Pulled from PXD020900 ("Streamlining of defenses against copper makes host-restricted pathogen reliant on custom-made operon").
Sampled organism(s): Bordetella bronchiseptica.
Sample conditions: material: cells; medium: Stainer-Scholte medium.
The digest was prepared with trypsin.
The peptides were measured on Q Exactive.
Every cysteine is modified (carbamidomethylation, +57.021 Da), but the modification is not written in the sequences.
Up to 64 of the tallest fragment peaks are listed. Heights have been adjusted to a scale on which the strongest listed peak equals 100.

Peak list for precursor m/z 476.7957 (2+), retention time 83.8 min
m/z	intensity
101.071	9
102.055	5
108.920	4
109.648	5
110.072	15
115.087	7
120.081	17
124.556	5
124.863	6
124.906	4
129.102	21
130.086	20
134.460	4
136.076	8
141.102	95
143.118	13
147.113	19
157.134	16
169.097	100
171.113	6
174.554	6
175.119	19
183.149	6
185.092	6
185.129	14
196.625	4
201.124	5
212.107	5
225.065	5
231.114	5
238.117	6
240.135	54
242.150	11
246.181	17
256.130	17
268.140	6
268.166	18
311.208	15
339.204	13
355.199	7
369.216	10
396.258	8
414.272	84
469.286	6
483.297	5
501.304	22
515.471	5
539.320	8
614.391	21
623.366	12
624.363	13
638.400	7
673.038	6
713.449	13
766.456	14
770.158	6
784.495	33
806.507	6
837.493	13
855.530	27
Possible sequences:
1. PAAVLSPAVK: 99%
PTMs: none; Chemical formula: C44H77N11O12; Theoretical neutral mass: 951.5753 Da; Precursor error: +1.6 ppm; Matched intensity: 70%; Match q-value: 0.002; Organism: Bordetella bronchiseptica; Termini: one end was not made by the enzyme
Fragment annotation:
m/z 169.097: b2
m/z 141.102: a2
m/z 414.272: y4
m/z 240.135: b3
m/z 784.495: y8
m/z 855.530: y9
m/z 501.304: y5
m/z 614.391: y6
m/z 129.102: y1-H2O
m/z 130.086: y1-NH3
m/z 147.113: y1
m/z 268.166: int(PAV)
m/z 246.181: y2
m/z 256.130: int(SPA)
m/z 311.208: a4
m/z 339.204: b4
m/z 143.118: int(AV-CO)
m/z 242.150: y5-H2O²⁺
m/z 369.216: int(LSPA)
m/z 539.320: b6
m/z 355.199: int(SPAV)
m/z 171.113: int(AV)
m/z 185.092: int(SP)
m/z 238.117: int(SPA-H2O)
m/z 483.297: y5-H2O
m/z 201.124: int(LS)